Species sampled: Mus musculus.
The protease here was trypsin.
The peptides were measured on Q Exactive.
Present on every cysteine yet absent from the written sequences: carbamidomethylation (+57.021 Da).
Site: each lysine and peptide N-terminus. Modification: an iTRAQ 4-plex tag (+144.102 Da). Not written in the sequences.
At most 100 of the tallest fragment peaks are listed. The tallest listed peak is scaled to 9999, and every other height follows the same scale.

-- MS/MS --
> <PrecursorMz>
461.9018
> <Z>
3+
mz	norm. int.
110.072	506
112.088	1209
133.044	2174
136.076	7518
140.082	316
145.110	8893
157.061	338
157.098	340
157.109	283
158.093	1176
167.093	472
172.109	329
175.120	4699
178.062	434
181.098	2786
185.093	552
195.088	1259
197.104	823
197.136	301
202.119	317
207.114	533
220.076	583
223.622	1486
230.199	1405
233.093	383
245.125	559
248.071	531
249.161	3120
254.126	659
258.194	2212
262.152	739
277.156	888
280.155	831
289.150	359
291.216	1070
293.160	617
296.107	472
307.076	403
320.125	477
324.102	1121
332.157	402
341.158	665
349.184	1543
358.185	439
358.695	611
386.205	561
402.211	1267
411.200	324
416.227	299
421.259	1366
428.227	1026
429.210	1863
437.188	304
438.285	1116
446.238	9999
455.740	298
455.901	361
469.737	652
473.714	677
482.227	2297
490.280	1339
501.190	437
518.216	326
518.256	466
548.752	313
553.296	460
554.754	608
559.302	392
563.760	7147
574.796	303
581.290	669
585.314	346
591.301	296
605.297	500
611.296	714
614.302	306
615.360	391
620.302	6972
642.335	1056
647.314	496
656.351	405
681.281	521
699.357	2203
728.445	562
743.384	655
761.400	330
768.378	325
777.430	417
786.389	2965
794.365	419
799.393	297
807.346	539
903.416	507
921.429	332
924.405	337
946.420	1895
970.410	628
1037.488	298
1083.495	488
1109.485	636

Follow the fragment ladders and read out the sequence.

A precursor at m/z 461.9018 with charge 3+ means a neutral mass of 1382.684 Da.

y ladder (C-terminus first), start = water + proton (19.018):
y1 175.120: +156.102 = R
y2 262.152: +87.032 = S
y3 349.184: +87.032 = S
y4 446.238: +97.054 = P
How far from the last y ion to MH+? 937.45 = a gap, left open

b series (read from the N-terminus; start 1.007, a proton):
b1 258.194: +257.187 = L/I with the terminal +144.10
b2 421.259: +163.065 = Y
b3 581.290: +160.031 = C(+57.02)

Given the precursor mass, the b ion at 581.290 and the y ion at 446.238 break bonds that are 357.17 apart: a gap, left open

The steps fix LYC[357.17 Da]PSSR, where a mass stands for residues that they leave open. Read L as L or I.

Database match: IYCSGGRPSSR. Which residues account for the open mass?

357.17 Da is SGGR, whose residues add up to 357.176.
The whole peptide comes to 1382.685 Da, against 1382.684 measured.

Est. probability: 0.99
Explained peaks: y4 at 446.24, whole tag at 145.11, immonium Y at 136.08, y10(2+) at 563.76, y1 at 175.12, y8-NH3 at 786.39, y9(2+) at 482.23, b1 at 258.19, y7-NH3 at 699.36, immonium C(cam) at 133.04, y9-NH3 at 946.42, y4-NH3 at 429.21, y3 at 349.18, y4(2+) at 223.62, a1 at 230.20, b2 at 421.26, y8(2+) at 402.21, immonium R-NH3 at 112.09, y1-NH3 at 158.09, int(YC) at 324.10, y6-NH3 at 642.34, y4-H2O at 428.23, y2 at 262.15, y9-NH3(2+) at 473.71, b3 at 581.29, b7(2+) at 469.74, y10-NH3 at 1109.49, y5-NH3(2+) at 293.16, y7(2+) at 358.70, y10-H2O(2+) at 554.75, int(CS-CO) at 220.08, y2-NH3 at 245.13, int(PS) at 185.09, int(CS) at 248.07, b10(2+) at 605.30, int(YC-CO) at 296.11, a3 at 553.30, int(SGGR) at 358.19, y3-NH3 at 332.16, precursor-H2O(3+) at 455.90, y5-NH3 at 585.31, int(PS-CO) at 157.10, y1-H2O at 157.11